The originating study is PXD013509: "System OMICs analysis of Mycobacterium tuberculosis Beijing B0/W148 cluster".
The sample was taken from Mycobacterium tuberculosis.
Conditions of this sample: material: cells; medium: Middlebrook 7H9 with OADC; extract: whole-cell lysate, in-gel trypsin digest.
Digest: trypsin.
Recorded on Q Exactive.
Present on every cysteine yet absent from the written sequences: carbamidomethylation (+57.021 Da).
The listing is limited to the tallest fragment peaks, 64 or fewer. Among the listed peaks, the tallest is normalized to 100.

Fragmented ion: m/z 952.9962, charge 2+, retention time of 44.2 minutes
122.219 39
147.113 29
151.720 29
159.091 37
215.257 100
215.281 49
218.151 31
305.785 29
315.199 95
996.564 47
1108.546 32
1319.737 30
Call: SAWAAVDAHPEGVSVLPAK
ID confidence: tentative
Ion assignments: y3 = 315.199, y10 = 996.564, imm. W = 159.091, y2 = 218.151, y1 = 147.113